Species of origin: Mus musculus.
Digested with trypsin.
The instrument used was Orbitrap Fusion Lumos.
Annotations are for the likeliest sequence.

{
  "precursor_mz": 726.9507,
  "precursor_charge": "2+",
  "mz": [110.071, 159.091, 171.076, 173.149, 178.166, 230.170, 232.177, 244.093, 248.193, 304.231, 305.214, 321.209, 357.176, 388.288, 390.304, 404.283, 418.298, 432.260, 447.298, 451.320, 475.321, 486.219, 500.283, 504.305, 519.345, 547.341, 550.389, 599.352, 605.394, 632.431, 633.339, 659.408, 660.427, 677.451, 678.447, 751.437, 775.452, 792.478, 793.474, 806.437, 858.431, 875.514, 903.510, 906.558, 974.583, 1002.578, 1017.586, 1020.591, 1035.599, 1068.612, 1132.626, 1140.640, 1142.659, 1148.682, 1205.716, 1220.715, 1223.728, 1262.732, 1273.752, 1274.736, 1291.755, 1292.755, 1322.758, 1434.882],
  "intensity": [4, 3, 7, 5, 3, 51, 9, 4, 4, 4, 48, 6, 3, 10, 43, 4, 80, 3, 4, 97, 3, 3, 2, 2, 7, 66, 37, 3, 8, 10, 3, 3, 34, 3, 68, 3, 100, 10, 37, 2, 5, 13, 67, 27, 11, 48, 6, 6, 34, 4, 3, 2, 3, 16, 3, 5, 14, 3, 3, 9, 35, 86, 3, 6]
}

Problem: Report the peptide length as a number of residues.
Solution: Length: 7 residues.

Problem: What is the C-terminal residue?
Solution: Lysine, i.e. K.

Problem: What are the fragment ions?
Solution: 451.320 -> y1 +K[TMTpro], 550.389 -> y2 +V, 678.447 -> y3 +Q, 793.474 -> y4 +D, 906.558 -> y5 +L, 1035.599 -> y6 +E, 418.298 -> b1 +[TMTpro]-I, 547.341 -> b2 +E, 660.427 -> b3 +L, 775.452 -> b4 +D, 903.510 -> b5 +Q, 1002.578 -> b6 +V, 1017.586 -> y6-H2O, 390.304 -> a1, 519.345 -> a2, 632.431 -> a3, 875.514 -> a5, 974.583 -> a6, 244.093 -> int(DQ), 357.176 -> int(LDQ), 486.219 -> int(ELDQ), 305.214 -> tag ion

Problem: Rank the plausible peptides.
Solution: [TMTpro]-IELDQVK[TMTpro] (confidence 0.99)

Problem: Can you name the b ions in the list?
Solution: b1, b2, b3, b4, b5 and b6.

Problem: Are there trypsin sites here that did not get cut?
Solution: It has none.

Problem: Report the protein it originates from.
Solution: Coiled-coil domain-containing protein 90B, mitochondrial (Ccdc90b, Q8C3X2), residues 146 to 152.

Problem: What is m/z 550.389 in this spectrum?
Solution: The peak at m/z 550.389 comes from y2, that is, the last 2 residues (VK), charge 1+.